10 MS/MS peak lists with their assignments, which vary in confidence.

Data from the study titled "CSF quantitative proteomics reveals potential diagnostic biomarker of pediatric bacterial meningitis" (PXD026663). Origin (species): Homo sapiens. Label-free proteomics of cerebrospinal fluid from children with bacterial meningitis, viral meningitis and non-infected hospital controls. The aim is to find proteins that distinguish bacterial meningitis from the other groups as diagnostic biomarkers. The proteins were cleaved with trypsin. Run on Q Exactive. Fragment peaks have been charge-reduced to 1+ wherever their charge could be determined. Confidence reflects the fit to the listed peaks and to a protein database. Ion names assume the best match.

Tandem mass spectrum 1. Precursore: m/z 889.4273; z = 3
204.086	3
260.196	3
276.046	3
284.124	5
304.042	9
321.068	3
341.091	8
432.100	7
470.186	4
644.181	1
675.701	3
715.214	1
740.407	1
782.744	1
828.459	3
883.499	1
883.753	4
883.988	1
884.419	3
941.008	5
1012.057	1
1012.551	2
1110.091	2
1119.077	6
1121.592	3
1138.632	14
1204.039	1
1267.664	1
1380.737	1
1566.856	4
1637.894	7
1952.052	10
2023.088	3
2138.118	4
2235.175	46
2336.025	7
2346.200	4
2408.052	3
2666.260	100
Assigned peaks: y2 260.196; y9 828.459; y12 1138.632; y13 1267.664; y15^2 740.407; y16 1566.856; y17 1637.894; y18^2 883.499; y19^2 941.008; y20 1952.052; y21 2023.088; y21^2 1012.057; y22 2138.118; y23 2235.175; y24 2346.200; b2 321.068; b3 432.100; b5 644.181; b6 715.214; b23 2336.025; b24^2 1204.039; y12-17 1121.592; p-17^3 883.753; p 2666.260; int(PDA) 284.124; int(PDAAD) 470.186; y21^2 13C 1012.551
Assignment: C(cam)C(cam)Q(-nh3)PDAADKASVLEPGRPASAGNALK
How sure: good, 90%
Bonds covered: 15 of 25

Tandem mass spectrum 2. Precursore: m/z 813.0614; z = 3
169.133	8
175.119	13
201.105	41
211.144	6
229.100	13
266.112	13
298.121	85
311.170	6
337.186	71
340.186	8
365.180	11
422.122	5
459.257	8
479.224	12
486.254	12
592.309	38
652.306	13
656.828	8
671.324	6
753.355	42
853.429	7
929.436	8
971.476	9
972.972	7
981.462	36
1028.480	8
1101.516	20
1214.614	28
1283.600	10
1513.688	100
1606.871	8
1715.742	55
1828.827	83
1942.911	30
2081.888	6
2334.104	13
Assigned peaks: y1 175.119; y5 652.306; y6 753.355; y8 981.462; y13 1513.688; y15 1715.742; y16 1828.827; y18^2 1028.480; b3-17 266.112; b4-17 365.180; b5-17 479.224; b6-17 592.309; b12-17 1283.600; int(PVN) 311.170
Assignment: QGPVNLLSDPEQGVEVTGQYER and a sodium ion in place of a proton (+21.982 Da), position not fixed by the fragments
How sure: tentative, 40%
Close rivals: something unlisted, tentative, 60%

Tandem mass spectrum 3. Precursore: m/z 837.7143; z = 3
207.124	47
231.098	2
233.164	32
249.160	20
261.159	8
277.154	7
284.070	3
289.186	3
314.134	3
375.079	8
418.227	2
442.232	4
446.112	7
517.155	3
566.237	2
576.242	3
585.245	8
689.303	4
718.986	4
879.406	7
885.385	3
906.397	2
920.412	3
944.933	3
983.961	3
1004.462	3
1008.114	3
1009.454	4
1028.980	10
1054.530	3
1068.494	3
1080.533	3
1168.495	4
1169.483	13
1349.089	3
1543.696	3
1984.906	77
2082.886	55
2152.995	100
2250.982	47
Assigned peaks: y3 289.186; y4 418.227; y15^2 885.385; y18 2082.886; y20 2250.982; b2 261.159; y14-98 1543.696; y18-98 1984.906; y20-98 2152.995; a2 233.164; int(ET) 231.098; int(PSE) 314.134; int(PSEK) 442.232
Assignment: LFPAPSEKSHEETDS(ph)TKEEAAK
How sure: tentative, 40%
Close rivals: LFPAPSEKS(ph)HEETDSTKEEAAK, speculative, 10%; LFPAPSEKSHEET(ph)DSTKEEAAK, speculative, 5%; LFPAPSEKSHEETDST(ph)KEEAAK, speculative, 5%; something unlisted, tentative, 40%
Localization is not certain.

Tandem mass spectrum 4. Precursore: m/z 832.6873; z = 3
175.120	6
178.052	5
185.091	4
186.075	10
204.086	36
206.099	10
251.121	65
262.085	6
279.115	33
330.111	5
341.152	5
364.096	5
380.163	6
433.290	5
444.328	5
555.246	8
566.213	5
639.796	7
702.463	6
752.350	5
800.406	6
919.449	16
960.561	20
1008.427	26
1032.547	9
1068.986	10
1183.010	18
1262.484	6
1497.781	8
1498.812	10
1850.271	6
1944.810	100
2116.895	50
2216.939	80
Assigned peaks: y6 752.350; y10 1262.484; y16 1944.810; y17^2 1008.427; y18 2116.895; y20^2 1183.010; b2 279.115; b3 380.163; a2 251.121; int(PDQVD) 555.246
Assignment: MFTTAPDQVDKEDEDFQESNK with a sodium ion in place of a proton (+21.982 Da); the site is not settled
How sure: tentative, 40%
Close rivals: something unlisted, tentative, 60%

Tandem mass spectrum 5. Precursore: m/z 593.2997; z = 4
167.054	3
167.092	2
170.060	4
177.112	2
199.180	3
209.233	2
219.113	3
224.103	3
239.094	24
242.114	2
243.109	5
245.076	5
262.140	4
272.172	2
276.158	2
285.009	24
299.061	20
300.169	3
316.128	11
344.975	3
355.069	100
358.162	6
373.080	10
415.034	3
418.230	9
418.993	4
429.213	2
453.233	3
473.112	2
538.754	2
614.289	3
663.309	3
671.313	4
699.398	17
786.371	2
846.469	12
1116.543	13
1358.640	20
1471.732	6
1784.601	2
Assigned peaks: y2 262.140; y9 1116.543; y11 1358.640; y12 1471.732; b2 245.076; b3 358.162; b6 786.371; y10-17^2 614.289; y11-17^2 671.313; b4-18 453.233
Assignment: EDLIWELLNQAQEH(cam)FGKDK
How sure: speculative, 20%
Close rivals: EDLIWELLNQAQEHFGK(cam)DK, speculative, 15%; EDLIWELLNQAQE(cam)HFGKDK, speculative, 5%; something unlisted, tentative, 60%
Localization is not certain.

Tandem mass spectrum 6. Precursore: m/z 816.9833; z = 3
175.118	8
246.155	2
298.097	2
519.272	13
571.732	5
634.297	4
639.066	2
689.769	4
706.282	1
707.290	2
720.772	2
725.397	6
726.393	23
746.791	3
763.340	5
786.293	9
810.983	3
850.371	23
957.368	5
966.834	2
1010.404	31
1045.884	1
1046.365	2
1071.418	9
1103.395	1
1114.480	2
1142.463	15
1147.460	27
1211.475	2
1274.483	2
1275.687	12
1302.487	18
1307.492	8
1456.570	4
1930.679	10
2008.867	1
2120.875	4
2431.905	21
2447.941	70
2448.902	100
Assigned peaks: y1 175.118; y2 246.155; y4 519.272; y5 634.297; y6 763.340; y7 850.371; y8 1010.404; y9 1147.460; y10 1307.492; y11^2 689.769; y12^2 746.791; b8 957.368; b9 1071.418; b10 1142.463; b10^2 571.732; b11 1302.487; b16 1930.679; a11 1274.483; p-18^3 810.983; int(C(cam)H) 298.097
Assignment: C(cam)GEVRN(-nh3)EENAC(cam)HC(cam)SEDC(cam)LAR
How sure: fair, 65%
Close rivals: something unlisted, speculative, 35%

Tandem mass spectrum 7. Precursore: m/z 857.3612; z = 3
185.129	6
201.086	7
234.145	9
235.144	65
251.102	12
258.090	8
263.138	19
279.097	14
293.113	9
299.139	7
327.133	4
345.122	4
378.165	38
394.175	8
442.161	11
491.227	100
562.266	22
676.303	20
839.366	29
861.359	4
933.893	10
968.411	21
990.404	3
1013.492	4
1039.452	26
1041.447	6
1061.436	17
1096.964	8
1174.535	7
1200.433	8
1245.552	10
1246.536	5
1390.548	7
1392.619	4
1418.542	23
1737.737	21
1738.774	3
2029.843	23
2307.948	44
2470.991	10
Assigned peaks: y2 234.145; y3 394.175; y4 491.227; y5 562.266; y6 676.303; y7 839.366; y8 990.404; y9 1061.436; y11 1245.552; y12 1392.619; y15 1737.737; y16^2 933.893; y17 2029.843; y18^2 1096.964; y19 2307.948; y20 2470.991; b2 263.138; b3 378.165; a2 235.144; int(AI) 185.129; int(YD-28) 251.102; int(PC(cam)) 258.090; int(YD) 279.097; int(YE) 293.113; int(YY-28) 299.139; int(YY) 327.133; int(PC(cam)S) 345.122; int(YDY) 442.161
Assignment: VYDYYETDEFAIAEYNAPC(cam)SK, carrying a sodium ion in place of a proton (+21.982 Da) at an undetermined site
How sure: good, 90%

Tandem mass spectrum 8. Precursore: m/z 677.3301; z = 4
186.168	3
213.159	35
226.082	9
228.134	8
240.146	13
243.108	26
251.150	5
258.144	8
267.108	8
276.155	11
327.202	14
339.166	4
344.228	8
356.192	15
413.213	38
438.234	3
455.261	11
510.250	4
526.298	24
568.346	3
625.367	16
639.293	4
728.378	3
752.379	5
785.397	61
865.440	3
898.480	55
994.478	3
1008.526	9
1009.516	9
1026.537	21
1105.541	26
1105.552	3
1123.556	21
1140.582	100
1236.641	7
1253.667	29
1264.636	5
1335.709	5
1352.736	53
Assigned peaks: none made
Assignment: no reliable match

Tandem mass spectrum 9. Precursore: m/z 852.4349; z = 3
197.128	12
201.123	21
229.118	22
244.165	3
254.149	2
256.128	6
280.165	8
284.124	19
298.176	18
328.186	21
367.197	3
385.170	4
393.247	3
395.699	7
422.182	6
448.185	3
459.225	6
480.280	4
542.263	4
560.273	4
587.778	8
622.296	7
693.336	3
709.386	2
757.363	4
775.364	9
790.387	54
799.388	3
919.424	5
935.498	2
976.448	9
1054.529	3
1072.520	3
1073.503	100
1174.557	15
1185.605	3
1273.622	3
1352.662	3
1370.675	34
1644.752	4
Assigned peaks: y3 422.182; y5 622.296; y6 693.336; b2 229.118; b3 328.186; b4 459.225; b5 560.273; b5-18 542.263; a2 201.123; int(PVT-18) 280.165; int(PVT) 298.176; int(SISC(cam)) 448.185
Assignment: DIVMTQAVFSNPVTLGTSASISC(cam)R picked at isotope +1
How sure: good, 85%
Close rivals: something unlisted, speculative, 15%
Bonds covered: 7 of 23

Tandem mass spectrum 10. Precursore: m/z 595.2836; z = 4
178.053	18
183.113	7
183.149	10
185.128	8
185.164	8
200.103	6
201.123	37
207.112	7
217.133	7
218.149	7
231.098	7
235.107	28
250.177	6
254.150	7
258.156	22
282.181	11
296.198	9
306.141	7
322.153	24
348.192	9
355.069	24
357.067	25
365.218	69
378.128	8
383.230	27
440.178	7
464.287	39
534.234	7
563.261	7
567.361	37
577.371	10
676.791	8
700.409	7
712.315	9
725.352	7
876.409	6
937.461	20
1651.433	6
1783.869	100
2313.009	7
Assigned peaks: y2 322.153; y4 534.234; y11^2 676.791; y12^2 712.315; y2-64 258.156; b4-18 440.178; b7-18 725.352; a2 231.098
Assignment: EEAQLATVLAYALSSHC(cam)PDM(ox)R
How sure: tentative, 40%
Close rivals: something unlisted, tentative, 60%